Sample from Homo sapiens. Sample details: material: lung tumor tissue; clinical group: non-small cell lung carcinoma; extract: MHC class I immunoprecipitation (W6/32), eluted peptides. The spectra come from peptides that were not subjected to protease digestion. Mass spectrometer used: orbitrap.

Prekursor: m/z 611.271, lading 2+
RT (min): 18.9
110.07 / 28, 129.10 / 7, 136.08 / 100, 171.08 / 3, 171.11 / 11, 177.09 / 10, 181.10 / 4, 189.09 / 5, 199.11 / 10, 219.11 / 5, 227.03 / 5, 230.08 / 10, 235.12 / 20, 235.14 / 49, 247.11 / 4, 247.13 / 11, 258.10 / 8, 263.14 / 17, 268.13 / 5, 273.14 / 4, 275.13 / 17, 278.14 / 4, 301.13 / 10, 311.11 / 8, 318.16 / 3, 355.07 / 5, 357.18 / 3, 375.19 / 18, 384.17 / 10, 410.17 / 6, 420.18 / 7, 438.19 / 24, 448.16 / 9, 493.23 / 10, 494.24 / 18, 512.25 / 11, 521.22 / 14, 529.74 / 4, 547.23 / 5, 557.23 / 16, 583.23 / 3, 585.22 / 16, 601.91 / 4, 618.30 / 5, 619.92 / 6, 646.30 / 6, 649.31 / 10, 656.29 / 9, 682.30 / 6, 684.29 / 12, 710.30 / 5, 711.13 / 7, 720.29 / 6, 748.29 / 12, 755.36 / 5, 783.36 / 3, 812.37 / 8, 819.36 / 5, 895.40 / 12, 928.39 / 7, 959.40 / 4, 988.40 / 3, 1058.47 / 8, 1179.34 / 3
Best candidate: VYM[Oxidation]YHHPTSA
Reliability: 98%
Modifications: oxidation on M3
Share of listed intensity explained: 70%
Source protein: Plexin domain-containing protein 2 (PLXDC2, Q6UX71)
Protein positions: 475-484
Order not fixed by the main ion series: V1-Y2, S9-A10
Labelled peaks:
110.07 / 28 <immonium H>, 129.10 / 7 <unknown>, 136.08 / 100 <immonium Y>, 171.08 / 3 <int(TS-H2O)>, 171.11 / 11 <int(PT-CO)>, 177.09 / 10 <y2>, 181.10 / 4 <int(PT-H2O)>, 189.09 / 5 <int(TS)>, 199.11 / 10 <int(PT)>, 219.11 / 5 <unknown>, 227.03 / 5 <unknown>, 230.08 / 10 <unknown>, 235.12 / 20 <int(HP)>, 235.14 / 49 <a2>, 247.11 / 4 <unknown>, 247.13 / 11 <int(HH-CO)>, 258.10 / 8 <unknown>, 263.14 / 17 <b2>, 268.13 / 5 <unknown>, 273.14 / 4 <int(YH-CO)>, 275.13 / 17 <int(HH)>, 278.14 / 4 <y3>, 301.13 / 10 <int(YH)>, 311.11 / 8 <int(YM[Oxidation])>, 318.16 / 3 <unknown>, 355.07 / 5 <unknown>, 357.18 / 3 <y4-H2O>, 375.19 / 18 <y4>, 384.17 / 10 <unknown>, 410.17 / 6 <b3>, 420.18 / 7 <unknown>, 438.19 / 24 <int(YHH)>, 448.16 / 9 <int(M[Oxidation]YH)>, 493.23 / 10 <unknown>, 494.24 / 18 <y5-H2O>, 512.25 / 11 <y5>, 521.22 / 14 <unknown>, 529.74 / 4 <unknown>, 547.23 / 5 <unknown>, 557.23 / 16 <unknown>, 583.23 / 3 <unknown>, 585.22 / 16 <int(M[Oxidation]YHH)>, 601.91 / 4 <unknown>, 618.30 / 5 <unknown>, 619.92 / 6 <unknown>, 646.30 / 6 <b5-CH4SO>, 649.31 / 10 <y6>, 656.29 / 9 <unknown>, 682.30 / 6 <a5>, 684.29 / 12 <unknown>, 710.30 / 5 <b5>, 711.13 / 7 <unknown>, 720.29 / 6 <unknown>, 748.29 / 12 <unknown>, 755.36 / 5 <unknown>, 783.36 / 3 <b6-CH4SO>, 812.37 / 8 <y7>, 819.36 / 5 <unknown>, 895.40 / 12 <y8-CH4SO>, 928.39 / 7 <unknown>, 959.40 / 4 <y8>, 988.40 / 3 <unknown>, 1058.47 / 8 <y9-CH4SO>, 1179.34 / 3 <unknown>